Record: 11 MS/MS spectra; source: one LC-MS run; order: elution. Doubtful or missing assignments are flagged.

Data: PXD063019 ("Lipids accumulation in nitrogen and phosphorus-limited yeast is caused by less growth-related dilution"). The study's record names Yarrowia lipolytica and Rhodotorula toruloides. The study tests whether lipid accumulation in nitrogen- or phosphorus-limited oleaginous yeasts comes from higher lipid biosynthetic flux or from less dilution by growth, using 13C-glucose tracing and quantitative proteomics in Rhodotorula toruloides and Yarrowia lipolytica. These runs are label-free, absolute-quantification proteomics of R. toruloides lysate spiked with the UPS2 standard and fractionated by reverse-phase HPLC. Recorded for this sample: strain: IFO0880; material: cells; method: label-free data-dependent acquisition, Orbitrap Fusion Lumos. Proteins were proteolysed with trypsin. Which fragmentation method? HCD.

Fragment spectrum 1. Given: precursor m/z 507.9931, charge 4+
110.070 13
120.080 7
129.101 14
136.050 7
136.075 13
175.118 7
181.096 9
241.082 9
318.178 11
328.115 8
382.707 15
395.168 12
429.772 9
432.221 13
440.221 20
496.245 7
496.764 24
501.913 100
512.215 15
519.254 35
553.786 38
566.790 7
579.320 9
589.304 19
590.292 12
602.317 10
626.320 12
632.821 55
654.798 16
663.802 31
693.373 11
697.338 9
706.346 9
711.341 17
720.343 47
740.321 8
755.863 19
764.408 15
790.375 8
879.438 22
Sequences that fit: unassigned
Observed mass: 2027.943 Da

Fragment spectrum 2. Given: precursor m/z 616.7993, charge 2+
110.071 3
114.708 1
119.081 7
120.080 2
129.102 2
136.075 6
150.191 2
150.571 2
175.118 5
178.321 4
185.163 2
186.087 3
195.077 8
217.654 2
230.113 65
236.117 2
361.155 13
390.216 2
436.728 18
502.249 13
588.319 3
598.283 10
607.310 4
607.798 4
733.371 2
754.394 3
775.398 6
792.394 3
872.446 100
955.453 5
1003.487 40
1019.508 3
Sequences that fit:
* TQMPGEDVTVR, probability 80%
Observed mass: 1231.584 Da
Annotated peaks:
175.118 y1
775.398 y7
872.446 y8
436.728 y8++
1003.487 y9
502.249 y9++
230.113 b2
361.155 b3
607.798 parent-H2O++

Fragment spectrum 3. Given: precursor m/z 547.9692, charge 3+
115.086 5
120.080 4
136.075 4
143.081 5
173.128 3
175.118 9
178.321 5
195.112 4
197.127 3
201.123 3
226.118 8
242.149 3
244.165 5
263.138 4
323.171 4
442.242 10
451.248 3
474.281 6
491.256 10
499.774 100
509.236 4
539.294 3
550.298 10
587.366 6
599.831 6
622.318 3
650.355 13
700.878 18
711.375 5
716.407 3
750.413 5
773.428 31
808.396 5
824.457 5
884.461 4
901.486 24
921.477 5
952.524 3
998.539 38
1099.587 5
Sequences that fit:
* AAVTTVFQIHTTQPK, probability 99%
Chemical formula: C74H120N20O22 | Observed mass: 1640.886 Da
Annotated peaks:
244.165 y2
711.375 y6
824.457 y7
952.524 y8
1099.587 y9
550.298 y9++
599.831 y10++
650.355 y11++
700.878 y12++
750.413 y13++
143.081 b2
242.149 b3
115.086 a2
120.080 imm. F

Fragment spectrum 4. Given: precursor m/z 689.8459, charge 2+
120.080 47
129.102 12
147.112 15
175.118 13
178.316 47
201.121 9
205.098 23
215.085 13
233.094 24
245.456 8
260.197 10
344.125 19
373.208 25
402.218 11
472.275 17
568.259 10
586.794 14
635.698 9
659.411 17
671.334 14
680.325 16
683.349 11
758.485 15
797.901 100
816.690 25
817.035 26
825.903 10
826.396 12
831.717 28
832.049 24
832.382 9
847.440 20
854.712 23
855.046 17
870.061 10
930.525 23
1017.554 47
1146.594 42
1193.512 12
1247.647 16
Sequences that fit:
* MTESGDVTNALLK, probability 99%
Chemical formula: C57H99N15O22S | Observed mass: 1377.677 Da
Annotated peaks:
147.112 y1
260.197 y2
659.411 y6
758.485 y7
930.525 y9
1017.554 y10
1146.594 y11
1247.647 y12
233.094 b2
129.102 y1-H2O
215.085 b2-H2O
344.125 b3-H2O
205.098 a2

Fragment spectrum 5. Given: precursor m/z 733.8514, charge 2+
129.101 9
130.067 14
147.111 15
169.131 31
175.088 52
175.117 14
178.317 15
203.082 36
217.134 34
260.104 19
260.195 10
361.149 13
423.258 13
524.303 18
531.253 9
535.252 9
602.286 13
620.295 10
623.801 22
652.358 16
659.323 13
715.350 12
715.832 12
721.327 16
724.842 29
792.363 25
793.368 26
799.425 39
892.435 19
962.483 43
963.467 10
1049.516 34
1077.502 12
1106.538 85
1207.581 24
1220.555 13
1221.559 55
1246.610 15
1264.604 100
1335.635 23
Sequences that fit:
* MAGTGSYFQTYLK, probability 99%
Chemical formula: C67H99N15O20S | Observed mass: 1465.688 Da
Annotated peaks:
147.111 y1
260.195 y2
423.258 y3
524.303 y4
652.358 y5
799.425 y6
962.483 y7
1049.516 y8
1106.538 y9
1207.581 y10
1264.604 y11
1335.635 y12
203.082 b2
260.104 b3
361.149 b4
129.101 y1-H2O
623.801 y11-H2O++
659.323 y12-H2O++
175.088 a2
724.842 parent-H2O++

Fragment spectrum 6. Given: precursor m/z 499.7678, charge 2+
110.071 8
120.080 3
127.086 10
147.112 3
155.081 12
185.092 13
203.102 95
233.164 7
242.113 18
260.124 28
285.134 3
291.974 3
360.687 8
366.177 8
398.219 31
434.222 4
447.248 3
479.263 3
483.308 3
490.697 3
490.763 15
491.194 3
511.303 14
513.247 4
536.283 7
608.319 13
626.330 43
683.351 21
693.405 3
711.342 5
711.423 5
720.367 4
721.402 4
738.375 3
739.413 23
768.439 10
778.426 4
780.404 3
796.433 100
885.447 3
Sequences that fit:
* IFHIDIGPS, probability 99%
Chemical formula: C47H71N11O13 | Observed mass: 997.521 Da
Annotated peaks:
203.102 y2
260.124 y3
738.375 y7
885.447 y8
398.219 b3
511.303 b4
626.330 b5
739.413 b6
796.433 b7
447.248 b8++
185.092 y2-H2O
242.113 y3-H2O
720.367 y7-H2O
360.687 y7-H2O++
434.222 y8-H2O++
608.319 b5-H2O
721.402 b6-H2O
778.426 b7-H2O
233.164 a2
483.308 a4
711.423 a6
768.439 a7
490.763 parent-H2O++
127.086 internal-GP-CO
155.081 internal-GP
285.134 internal-FH
366.177 internal-HID
479.263 internal-HIDI
513.247 internal-FHID
110.071 imm. H
120.080 imm. F

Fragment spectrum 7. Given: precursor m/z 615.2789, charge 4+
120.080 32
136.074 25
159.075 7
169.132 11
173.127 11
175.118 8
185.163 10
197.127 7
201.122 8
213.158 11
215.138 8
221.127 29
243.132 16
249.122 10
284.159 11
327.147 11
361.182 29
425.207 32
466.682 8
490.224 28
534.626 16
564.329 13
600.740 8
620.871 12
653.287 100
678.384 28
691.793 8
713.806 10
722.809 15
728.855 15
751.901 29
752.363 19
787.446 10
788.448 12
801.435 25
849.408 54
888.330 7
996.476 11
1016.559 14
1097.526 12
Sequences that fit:
* TFTTVEDNQTTVTFPVYEGER + an aluminium ion in place of three protons (+23.958 Da) (site open), probability 40%
Observed mass: 2457.086 Da
Annotated peaks:
175.118 y1
361.182 y3
490.224 y4
653.287 y5
327.147 y5++
849.408 y7
425.207 y7++
996.476 y8
1097.526 y9
249.122 b2
221.127 a2
169.132 internal-PV-CO
173.127 internal-TV-CO
197.127 internal-PV
201.122 internal-TV
120.080 imm. F
136.074 imm. Y

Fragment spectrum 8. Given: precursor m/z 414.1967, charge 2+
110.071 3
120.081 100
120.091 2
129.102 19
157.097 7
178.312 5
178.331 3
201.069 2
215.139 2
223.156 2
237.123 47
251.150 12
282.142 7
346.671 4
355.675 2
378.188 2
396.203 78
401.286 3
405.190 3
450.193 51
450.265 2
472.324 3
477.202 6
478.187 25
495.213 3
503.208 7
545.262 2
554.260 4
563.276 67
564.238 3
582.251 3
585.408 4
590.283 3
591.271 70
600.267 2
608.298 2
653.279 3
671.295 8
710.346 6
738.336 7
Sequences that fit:
* GVAPELFA, carrying an aluminium ion in place of three protons (+23.958 Da) at an undetermined site, probability 90%
Observed mass: 826.379 Da
Annotated peaks:
237.123 y2
503.208 y4
671.295 y6
157.097 b2
478.187 b5
591.271 b6
738.336 b7
582.251 y5-H2O
129.102 a2
450.193 a5
563.276 a6
710.346 a7
405.190 parent-H2O++
120.081 imm. F

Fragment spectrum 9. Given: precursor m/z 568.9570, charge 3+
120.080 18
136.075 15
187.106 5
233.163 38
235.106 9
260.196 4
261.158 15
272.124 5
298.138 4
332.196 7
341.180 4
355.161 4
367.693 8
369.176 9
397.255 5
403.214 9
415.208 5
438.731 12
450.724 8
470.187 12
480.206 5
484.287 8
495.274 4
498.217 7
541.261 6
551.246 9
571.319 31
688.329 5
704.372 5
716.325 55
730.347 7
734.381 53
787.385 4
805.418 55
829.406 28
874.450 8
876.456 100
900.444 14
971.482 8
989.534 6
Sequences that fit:
* DVT[Dehydrated]AEAFIAAYSSHLK, probability 40%
* D[Dehydrated]VTAEAFIAAYSSHLK, probability 35%
* DVTAE[Dehydrated]AFIAAYSSHLK, probability 10%
Localization is not certain.
Observed mass: 1703.849 Da
Annotated peaks (best match):
260.196 y2
397.255 y3
484.287 y4
571.319 y5
734.381 y6
367.693 y6++
805.418 y7
403.214 y7++
876.456 y8
438.731 y8++
989.534 y9
495.274 y9++
704.372 y13++
298.138 b3
369.176 b4
498.217 b5
716.325 b7
829.406 b8
900.444 b9
971.482 b10
480.206 b5-H2O
551.246 b6-H2O
187.106 a2
341.180 a4
688.329 a7
233.163 internal-FI-CO
235.106 internal-AY
261.158 internal-FI
272.124 internal-AEA
332.196 internal-AFI
355.161 internal-T[Dehydrated]AEA
120.080 imm. F
136.075 imm. Y

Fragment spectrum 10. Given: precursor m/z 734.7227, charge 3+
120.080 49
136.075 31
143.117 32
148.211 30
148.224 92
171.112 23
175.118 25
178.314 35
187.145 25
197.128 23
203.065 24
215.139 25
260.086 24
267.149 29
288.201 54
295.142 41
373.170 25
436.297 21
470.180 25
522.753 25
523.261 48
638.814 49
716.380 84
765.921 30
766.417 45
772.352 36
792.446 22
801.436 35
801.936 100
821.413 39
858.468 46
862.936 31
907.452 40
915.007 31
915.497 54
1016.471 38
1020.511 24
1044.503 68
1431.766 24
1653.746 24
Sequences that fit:
* SDGLNLAVGTSTGHVLLYDLR as its M+1 isotope, probability 90%
Chemical formula: C96H157N27O32 | Observed mass: 2201.146 Da (M+1 peak)
Annotated peaks:
175.118 y1
288.201 y2
792.446 y6
1431.766 y13
716.380 y13++
765.921 y14++
801.436 y15++
915.007 y17++
203.065 b2
260.086 b3
373.170 b4
470.180 b5-NH3
136.075 imm. Y
766.417 y14++ M+1
801.936 y15++ M+1

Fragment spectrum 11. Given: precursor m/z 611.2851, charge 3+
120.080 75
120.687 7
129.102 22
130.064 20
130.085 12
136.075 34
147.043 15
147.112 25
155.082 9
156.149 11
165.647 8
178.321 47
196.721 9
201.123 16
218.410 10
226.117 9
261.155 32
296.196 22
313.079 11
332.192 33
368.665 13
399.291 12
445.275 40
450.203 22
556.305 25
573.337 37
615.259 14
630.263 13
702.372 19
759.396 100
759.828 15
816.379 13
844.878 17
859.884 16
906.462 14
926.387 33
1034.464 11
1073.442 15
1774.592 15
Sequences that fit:
* ISILGPEYFGEQLANK with an iron(III) ion in place of three protons (+52.911 Da); the site is not settled, probability 90%
Observed mass: 1830.833 Da
Annotated peaks:
147.112 y1
261.155 y2
332.192 y3
445.275 y4
573.337 y5
702.372 y6
759.396 y7
906.462 y8
759.828 y13++
816.379 y14++
859.884 y15++
201.123 b2
926.387 b8
1073.442 b9
129.102 y1-H2O
130.085 y1-NH3
556.305 y5-NH3
296.196 b3-H2O
155.082 internal-GP
120.080 imm. F
136.075 imm. Y